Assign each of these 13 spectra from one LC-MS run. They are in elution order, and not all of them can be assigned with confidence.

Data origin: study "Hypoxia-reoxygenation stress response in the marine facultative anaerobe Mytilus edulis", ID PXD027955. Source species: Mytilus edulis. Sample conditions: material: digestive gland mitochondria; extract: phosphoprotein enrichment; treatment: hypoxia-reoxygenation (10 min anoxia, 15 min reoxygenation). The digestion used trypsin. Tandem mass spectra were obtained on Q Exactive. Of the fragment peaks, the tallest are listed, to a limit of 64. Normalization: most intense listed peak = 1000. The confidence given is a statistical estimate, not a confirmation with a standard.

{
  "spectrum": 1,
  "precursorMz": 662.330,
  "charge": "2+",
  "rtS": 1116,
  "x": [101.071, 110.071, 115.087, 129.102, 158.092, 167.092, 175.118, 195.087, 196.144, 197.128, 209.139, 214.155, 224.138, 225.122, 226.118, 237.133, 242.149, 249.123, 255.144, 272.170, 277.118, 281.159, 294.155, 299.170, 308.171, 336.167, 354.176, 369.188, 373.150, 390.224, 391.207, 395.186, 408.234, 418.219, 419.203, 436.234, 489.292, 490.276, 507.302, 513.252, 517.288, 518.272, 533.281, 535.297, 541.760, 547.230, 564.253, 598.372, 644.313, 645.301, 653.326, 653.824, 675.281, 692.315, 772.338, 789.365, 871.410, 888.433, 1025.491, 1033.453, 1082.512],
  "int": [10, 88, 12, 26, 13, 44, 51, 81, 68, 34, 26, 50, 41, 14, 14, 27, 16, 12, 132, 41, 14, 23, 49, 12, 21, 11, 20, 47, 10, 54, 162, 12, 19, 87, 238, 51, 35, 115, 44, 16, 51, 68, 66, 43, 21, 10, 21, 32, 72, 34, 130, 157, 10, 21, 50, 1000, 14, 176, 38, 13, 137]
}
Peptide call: QLGHVPQQC(+57.02)TR
Chance of being right: 99%
Fragment ions:
- 101.07: a1
- 110.07: imm H
- 158.09: y1-NH3
- 167.09: internal-GH-CO
- 175.12: y1
- 195.09: internal-GH
- 197.13: internal-VP
- 209.14: internal-HV-CO
- 214.16: a2
- 224.14: b2-H2O
- 225.12: b2-NH3
- 226.12: internal-PQ
- 237.13: internal-HV
- 242.15: b2
- 281.16: b3-H2O
- 294.16: internal-GHV
- 299.17: b3
- 308.17: internal-LGH
- 354.18: internal-PQQ
- 391.21: internal-GHVP
- 395.19: y6++
- 408.23: a4
- 418.22: b4-H2O
- 419.20: b4-NH3
- 436.23: b4
- 507.30: a5
- 513.25: y8++
- 517.29: b5-H2O
- 518.27: b5-NH3
- 535.30: b5
- 541.76: y9++
- 547.23: y4-NH3
- 564.25: y4
- 653.33: precursor-H2O++
- 653.82: precursor-NH3++
- 675.28: y5-NH3
- 692.32: y5
- 772.34: y6-NH3
- 789.37: y6
- 871.41: y7-NH3
- 888.43: y7
- 1025.49: y8
- 1082.51: y9

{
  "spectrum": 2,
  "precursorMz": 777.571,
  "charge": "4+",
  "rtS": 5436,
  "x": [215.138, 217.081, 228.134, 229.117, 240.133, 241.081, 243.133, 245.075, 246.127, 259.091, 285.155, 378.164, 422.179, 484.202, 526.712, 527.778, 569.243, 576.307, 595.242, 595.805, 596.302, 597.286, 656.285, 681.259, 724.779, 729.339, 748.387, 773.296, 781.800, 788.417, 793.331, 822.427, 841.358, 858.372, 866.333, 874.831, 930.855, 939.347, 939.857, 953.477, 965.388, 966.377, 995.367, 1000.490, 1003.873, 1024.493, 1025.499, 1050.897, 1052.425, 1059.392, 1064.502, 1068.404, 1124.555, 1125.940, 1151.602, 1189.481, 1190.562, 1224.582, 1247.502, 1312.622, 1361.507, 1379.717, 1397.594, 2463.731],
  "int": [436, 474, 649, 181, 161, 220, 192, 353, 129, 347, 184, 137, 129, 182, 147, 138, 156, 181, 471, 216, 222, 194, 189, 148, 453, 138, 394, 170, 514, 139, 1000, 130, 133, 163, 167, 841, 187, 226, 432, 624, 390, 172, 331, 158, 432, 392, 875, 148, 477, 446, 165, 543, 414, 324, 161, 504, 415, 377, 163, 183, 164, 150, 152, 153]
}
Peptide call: TDIGNLDELEEEGENSGDHSGDHSFC(+57.02)SR selected as M+1
Chance of being right: 99%
Fragment ions:
- 215.14: internal-EL-CO
- 217.08: b2
- 228.13: internal-NL
- 229.12: internal-DI
- 241.08: internal-EE-H2O
- 243.13: internal-EL
- 245.08: internal-DE
- 259.09: internal-EE
- 285.16: internal-IGN
- 422.18: y3
- 484.20: b5-NH3
- 526.71: y9++
- 569.24: y4
- 595.24: y10++
- 596.30: b6-H2O
- 597.29: b6-NH3
- 656.29: y5
- 681.26: y12++
- 724.78: y13++
- 729.34: b7
- 773.30: y14-NH3++
- 781.80: y14++
- 793.33: y6
- 841.36: b8-NH3
- 858.37: b8
- 866.33: y16-NH3++
- 874.83: y16++
- 930.86: y17-NH3++
- 939.35: y17++
- 965.39: y8
- 995.37: y18-NH3++
- 1003.87: y18++
- 1052.43: y9
- 1059.39: y19-H2O++
- 1068.40: y19++
- 1189.48: y10
- 1361.51: y12
- 1397.59: b13-H2O

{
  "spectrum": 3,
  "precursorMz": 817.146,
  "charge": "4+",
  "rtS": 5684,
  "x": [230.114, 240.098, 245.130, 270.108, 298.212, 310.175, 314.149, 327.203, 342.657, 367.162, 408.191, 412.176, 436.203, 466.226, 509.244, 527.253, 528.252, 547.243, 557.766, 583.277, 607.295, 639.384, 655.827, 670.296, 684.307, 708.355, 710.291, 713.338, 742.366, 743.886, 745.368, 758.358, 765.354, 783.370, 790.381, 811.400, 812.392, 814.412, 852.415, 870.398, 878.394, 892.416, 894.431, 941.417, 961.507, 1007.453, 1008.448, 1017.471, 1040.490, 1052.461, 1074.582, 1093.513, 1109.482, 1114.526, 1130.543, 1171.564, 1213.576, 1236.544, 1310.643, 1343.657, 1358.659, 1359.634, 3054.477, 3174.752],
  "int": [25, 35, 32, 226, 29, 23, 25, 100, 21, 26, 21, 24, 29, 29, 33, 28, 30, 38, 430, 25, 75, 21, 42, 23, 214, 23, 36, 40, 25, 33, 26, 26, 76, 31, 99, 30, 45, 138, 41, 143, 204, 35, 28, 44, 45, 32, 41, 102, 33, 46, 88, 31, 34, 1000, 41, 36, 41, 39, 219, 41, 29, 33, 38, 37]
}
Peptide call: NVLTQSWQEKEVENPGDPVPFSVHEQDR selected as M+1
Chance of being right: 85%
Fragment ions:
- 230.11: internal-TQ
- 245.13: internal-PF
- 270.11: internal-PGD
- 310.18: b3-NH3
- 327.20: b3
- 342.66: y5++
- 367.16: internal-PGDP
- 466.23: internal-PGDPV
- 509.24: y8++
- 527.25: y14+++
- 547.24: y4
- 557.77: y9++
- 607.30: y10++
- 655.83: y11++
- 684.31: y5
- 713.34: y12++
- 765.35: y6-H2O
- 783.37: y6
- 790.38: y14++
- 811.40: b7-H2O
- 812.39: precursor-H2O++++
- 870.40: y7
- 1017.47: y8
- 1114.53: y9
- 1213.58: y10
- 1310.64: y11
- 1343.66: b11

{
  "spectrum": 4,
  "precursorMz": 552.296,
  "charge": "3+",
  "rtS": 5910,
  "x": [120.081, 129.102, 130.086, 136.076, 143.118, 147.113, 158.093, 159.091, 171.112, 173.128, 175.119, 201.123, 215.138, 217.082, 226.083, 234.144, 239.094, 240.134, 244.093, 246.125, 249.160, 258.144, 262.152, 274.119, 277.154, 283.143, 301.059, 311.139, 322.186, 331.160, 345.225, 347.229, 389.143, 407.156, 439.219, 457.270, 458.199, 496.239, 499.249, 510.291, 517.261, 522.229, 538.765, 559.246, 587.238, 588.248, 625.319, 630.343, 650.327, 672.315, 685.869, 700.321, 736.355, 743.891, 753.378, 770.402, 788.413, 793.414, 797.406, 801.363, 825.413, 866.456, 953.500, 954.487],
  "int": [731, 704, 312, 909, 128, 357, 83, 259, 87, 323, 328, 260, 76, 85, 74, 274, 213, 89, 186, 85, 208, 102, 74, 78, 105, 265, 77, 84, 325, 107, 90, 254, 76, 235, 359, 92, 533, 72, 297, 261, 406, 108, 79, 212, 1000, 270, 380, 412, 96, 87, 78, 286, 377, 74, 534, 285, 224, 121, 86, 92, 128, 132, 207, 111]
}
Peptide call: KSDVSIASIQDYLSK selected as M+1
Chance of being right: 99%
Fragment ions:
- 129.10: y1-H2O
- 130.09: y1-NH3
- 136.08: imm Y
- 147.11: y1
- 234.14: y2
- 331.16: b3
- 347.23: y3
- 407.16: internal-QDY
- 499.25: b5-H2O
- 510.29: y4
- 517.26: b5
- 625.32: y5
- 630.34: b6
- 736.36: y6-NH3
- 753.38: y6
- 770.40: b8-H2O
- 788.41: b8
- 866.46: y7
- 953.50: y8

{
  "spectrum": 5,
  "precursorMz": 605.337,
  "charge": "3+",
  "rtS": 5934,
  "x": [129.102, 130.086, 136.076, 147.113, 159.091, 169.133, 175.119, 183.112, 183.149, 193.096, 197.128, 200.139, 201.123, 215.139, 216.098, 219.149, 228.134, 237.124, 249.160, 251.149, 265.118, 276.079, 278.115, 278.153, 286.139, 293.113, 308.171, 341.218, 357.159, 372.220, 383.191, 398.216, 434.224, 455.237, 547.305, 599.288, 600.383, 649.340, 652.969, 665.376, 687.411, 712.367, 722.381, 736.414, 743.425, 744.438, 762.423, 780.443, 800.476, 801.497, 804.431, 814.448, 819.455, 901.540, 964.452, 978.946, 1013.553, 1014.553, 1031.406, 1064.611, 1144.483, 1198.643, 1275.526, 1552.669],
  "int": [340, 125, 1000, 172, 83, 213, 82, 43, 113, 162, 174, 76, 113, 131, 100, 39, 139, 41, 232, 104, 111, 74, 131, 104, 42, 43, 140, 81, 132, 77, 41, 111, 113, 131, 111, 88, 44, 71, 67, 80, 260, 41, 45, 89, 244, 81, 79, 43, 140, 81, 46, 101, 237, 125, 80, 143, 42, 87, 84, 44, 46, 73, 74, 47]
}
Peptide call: C(+57.02)PVIEIAQ(+0.98)TLSTVKPR selected as M+1
Chance of being right: 55%
Other possibilities: C(+57.02)PVIEIAQTLSTVKPR selected as M+2 (20%)
Deamidation and a 13C precursor both add about 1 Da.
Fragment ions (top candidate):
- 175.12: y1
- 357.16: b3
- 599.29: b5
- 600.38: y5
- 687.41: y6
- 712.37: b6
- 762.42: b14-H2O++
- 901.54: y8
- 1013.55: y9-NH3
- 1014.55: y9-NH3 iso1

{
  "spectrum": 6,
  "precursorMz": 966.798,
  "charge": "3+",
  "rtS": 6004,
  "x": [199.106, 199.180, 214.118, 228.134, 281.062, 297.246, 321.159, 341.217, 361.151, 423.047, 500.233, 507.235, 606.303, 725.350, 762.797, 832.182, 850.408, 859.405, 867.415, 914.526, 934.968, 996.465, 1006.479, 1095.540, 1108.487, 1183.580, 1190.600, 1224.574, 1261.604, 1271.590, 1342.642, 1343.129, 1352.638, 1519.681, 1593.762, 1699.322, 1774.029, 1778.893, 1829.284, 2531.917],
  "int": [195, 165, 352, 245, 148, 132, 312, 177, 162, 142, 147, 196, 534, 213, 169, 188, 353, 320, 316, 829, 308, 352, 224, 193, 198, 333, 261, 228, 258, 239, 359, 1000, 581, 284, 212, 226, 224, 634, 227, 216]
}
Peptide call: NVGSSSGSTENVGQLKQEVEAYEELSR selected as M+1
Chance of being right: 90%
Fragment ions:
- 214.12: b2
- 850.41: y7-NH3
- 867.42: y7
- 996.47: y8
- 1095.54: y9
- 1183.58: y21++
- 1224.57: y10
- 1261.60: y23-H2O++
- 1342.64: y25++
- 1352.64: y11
- 1778.89: y15

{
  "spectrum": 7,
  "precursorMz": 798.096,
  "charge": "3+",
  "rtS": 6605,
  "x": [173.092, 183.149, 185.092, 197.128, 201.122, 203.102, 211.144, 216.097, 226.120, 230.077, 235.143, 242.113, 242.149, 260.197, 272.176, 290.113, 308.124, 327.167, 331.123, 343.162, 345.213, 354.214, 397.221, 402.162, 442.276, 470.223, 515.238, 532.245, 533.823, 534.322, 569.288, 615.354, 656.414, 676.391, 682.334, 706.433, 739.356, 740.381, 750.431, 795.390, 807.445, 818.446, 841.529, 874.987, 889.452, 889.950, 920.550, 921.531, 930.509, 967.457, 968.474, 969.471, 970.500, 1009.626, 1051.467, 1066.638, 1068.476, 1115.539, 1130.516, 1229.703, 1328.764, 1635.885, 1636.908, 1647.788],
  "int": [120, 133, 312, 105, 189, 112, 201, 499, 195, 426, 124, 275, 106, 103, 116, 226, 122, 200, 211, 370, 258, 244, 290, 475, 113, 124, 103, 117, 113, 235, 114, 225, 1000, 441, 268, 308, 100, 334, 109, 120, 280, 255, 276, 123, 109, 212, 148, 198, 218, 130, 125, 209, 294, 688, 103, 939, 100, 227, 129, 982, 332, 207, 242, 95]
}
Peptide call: ATNDLQLGSYVYGPAGKPLWIK selected as M+1
Chance of being right: 80%
Other possibilities: ATNDLQLGSYVYGPAGKPLWLK selected as M+1 (20%)
I/L variants: identical fragment masses.
Fragment ions (top candidate):
- 173.09: b2
- 183.15: internal-PL-CO
- 211.14: internal-PL
- 216.10: internal-TN
- 226.12: internal-GPA
- 230.08: internal-ND
- 242.15: internal-LQ
- 260.20: y2
- 290.11: internal-GSY-H2O
- 308.12: internal-GSY
- 331.12: internal-TND
- 343.16: internal-NDL
- 354.21: internal-PAGK
- 397.22: internal-PLW
- 402.16: b4
- 533.82: y10++
- 534.32: y10++ iso1
- 615.35: y11++
- 656.41: y5
- 739.36: b7-NH3
- 795.39: b8-H2O
- 818.45: y15++
- 841.53: y7
- 874.99: y16++
- 930.51: y17-NH3++
- 1009.63: y9
- 1066.64: y10
- 1229.70: y11
- 1328.76: y12
- 1635.89: y15

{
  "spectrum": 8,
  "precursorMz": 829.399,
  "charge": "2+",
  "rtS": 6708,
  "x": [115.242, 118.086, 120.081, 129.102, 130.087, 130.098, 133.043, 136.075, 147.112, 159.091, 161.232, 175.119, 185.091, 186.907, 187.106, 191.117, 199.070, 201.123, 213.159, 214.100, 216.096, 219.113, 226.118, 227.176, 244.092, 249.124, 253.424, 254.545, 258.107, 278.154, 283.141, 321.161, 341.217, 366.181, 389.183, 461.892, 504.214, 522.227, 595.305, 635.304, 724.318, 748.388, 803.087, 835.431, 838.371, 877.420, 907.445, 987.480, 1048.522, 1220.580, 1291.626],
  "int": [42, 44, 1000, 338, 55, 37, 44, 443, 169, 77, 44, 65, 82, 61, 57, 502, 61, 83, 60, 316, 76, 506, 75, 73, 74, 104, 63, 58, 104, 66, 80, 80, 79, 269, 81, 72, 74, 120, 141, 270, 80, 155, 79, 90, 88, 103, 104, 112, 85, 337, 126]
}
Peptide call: AFFASQQELLDEMK selected as M+1
Chance of being right: 99%
Fragment ions:
- 120.08: imm F
- 129.10: y1-H2O
- 130.09: y1-NH3
- 147.11: y1
- 191.12: a2
- 216.10: internal-SQ
- 219.11: b2
- 227.18: internal-LL
- 258.11: internal-QE
- 278.15: y2
- 366.18: b3
- 389.18: y3-H2O
- 504.21: y4-H2O
- 522.23: y4
- 635.30: y5
- 748.39: y6
- 877.42: y7
- 987.48: y8-H2O
- 1220.58: y10
- 1291.63: y11

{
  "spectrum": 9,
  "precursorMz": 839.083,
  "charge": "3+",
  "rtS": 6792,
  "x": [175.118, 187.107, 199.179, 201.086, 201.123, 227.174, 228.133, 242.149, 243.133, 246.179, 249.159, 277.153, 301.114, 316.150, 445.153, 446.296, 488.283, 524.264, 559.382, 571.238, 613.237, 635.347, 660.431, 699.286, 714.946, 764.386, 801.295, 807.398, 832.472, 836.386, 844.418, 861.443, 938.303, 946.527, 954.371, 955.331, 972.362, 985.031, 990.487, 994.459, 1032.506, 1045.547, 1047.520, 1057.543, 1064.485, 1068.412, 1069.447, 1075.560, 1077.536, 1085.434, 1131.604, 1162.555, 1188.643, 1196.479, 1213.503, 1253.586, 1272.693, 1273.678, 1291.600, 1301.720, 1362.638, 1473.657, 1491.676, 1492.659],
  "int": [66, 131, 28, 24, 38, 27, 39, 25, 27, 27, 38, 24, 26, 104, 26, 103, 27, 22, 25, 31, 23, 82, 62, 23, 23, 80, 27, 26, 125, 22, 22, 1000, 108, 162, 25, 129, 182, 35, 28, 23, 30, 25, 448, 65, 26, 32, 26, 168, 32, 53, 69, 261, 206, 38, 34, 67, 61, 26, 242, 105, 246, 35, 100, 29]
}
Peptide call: INNNDDDGNIQILENGDTLSIVK selected as M+1
Chance of being right: 99%
Fragment ions:
- 228.13: b2
- 246.18: y2
- 301.11: internal-ENG
- 446.30: y4
- 559.38: y5
- 571.24: b5
- 660.43: y6
- 801.30: b7
- 832.47: y8
- 946.53: y9
- 955.33: b9-NH3
- 972.36: b9
- 1057.54: y10-H2O
- 1068.41: b10-NH3
- 1075.56: y10
- 1085.43: b10
- 1188.64: y11
- 1196.48: b11-NH3
- 1213.50: b11
- 1301.72: y12

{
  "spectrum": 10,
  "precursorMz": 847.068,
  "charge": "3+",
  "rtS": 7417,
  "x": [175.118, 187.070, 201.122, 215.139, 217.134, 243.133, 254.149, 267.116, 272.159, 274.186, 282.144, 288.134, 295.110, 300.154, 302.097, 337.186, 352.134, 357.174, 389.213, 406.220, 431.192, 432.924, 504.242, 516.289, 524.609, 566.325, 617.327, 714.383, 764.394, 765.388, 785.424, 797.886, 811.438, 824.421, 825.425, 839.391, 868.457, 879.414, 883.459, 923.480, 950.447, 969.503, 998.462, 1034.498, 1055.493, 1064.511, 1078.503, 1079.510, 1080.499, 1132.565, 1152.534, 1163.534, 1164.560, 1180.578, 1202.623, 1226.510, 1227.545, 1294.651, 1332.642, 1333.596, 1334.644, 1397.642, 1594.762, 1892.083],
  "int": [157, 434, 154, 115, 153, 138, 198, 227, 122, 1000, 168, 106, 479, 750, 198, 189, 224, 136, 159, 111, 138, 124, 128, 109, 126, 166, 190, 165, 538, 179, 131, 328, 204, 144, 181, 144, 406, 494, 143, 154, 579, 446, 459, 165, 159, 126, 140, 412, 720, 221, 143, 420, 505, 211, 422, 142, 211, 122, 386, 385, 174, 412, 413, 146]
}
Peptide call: EGIMIGEDVGEDLEQVEEYQKK selected as M+1
Chance of being right: 90%
Fragment ions:
- 187.07: b2
- 272.16: a3
- 282.14: b3-H2O
- 300.15: b3
- 431.19: b4
- 566.33: y4
- 797.89: y13++
- 824.42: y6
- 825.43: y6 iso1
- 923.48: y7
- 1034.50: y8-NH3
- 1180.58: y9
- 1594.76: y13

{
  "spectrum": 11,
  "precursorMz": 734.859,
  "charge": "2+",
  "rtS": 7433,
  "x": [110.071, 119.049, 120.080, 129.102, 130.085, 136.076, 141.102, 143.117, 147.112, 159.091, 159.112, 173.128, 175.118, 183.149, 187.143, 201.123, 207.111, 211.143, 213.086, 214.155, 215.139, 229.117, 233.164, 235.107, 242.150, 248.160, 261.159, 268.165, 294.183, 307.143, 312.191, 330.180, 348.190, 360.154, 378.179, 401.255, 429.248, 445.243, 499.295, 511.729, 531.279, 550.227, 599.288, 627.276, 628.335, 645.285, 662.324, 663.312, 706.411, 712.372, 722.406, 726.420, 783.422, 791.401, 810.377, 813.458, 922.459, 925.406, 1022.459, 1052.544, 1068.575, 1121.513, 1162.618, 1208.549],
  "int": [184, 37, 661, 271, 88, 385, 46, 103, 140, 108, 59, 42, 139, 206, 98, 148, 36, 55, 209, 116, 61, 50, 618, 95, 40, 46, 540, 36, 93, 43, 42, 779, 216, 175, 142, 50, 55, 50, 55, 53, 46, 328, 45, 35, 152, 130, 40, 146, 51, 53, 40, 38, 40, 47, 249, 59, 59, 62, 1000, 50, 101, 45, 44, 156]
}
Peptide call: no peptide assigned

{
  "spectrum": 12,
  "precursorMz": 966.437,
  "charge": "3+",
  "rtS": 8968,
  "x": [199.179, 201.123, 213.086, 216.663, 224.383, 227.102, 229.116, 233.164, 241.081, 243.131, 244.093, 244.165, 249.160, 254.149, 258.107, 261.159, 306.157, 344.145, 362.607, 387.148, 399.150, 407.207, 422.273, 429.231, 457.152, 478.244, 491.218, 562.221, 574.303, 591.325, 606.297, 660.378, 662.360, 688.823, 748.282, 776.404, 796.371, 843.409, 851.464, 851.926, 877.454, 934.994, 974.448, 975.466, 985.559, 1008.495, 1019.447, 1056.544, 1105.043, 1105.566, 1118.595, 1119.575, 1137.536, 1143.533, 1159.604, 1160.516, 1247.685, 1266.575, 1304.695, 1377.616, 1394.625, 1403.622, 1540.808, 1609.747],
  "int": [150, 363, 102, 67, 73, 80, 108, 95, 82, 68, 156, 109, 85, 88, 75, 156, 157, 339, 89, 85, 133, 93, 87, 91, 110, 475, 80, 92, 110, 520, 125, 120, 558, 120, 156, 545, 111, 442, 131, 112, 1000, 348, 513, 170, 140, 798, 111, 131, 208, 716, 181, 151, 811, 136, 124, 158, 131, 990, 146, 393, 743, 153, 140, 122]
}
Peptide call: ILKEDEDMWQDVQEEMTNALATMR selected as M+1
Chance of being right: 70%
Other possibilities: ILKEDEDMWQ(+0.98)DVQEEMTNALATMR (10%); ILKEDEDMWQDVQ(+0.98)EEMTNALATMR (5%)
Deamidation and a 13C precursor both add about 1 Da.
Fragment ions (top candidate):
- 199.18: a2
- 244.09: internal-QD
- 258.11: internal-QE
- 306.16: y2
- 387.15: internal-QEE
- 407.21: y3
- 478.24: y4
- 574.30: y5-NH3
- 591.33: y5
- 662.36: y6
- 688.82: y12-H2O++
- 776.40: y7
- 843.41: b7
- 877.45: y8
- 974.45: b8
- 1008.50: y9
- 1137.54: y10
- 1160.52: b9
- 1266.58: y11
- 1377.62: y12-NH3
- 1394.63: y12
- 1403.62: b11

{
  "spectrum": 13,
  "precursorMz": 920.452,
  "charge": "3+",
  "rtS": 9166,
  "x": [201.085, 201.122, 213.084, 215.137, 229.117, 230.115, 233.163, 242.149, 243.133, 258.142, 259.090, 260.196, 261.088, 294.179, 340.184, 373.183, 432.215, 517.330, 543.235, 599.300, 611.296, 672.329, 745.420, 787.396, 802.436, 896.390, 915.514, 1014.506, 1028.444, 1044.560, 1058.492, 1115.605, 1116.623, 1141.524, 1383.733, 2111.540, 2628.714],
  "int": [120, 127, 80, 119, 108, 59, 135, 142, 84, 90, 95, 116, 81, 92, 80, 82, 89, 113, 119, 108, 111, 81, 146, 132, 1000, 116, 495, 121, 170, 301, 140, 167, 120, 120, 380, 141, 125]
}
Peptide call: FLSSESYVDIMEELAELGNNSGLIK selected as M+1
Chance of being right: 90%
Fragment ions:
- 201.09: internal-AE
- 201.12: internal-LS
- 215.14: internal-EL-CO
- 229.12: internal-DI
- 233.16: a2
- 243.13: internal-EL
- 258.14: internal-SGL
- 259.09: internal-EE
- 260.20: y2
- 261.09: internal-ME
- 517.33: y5
- 745.42: y7
- 802.44: y8
- 915.51: y9
- 1028.44: b9
- 1044.56: y10
- 1115.61: y11
- 1141.52: b10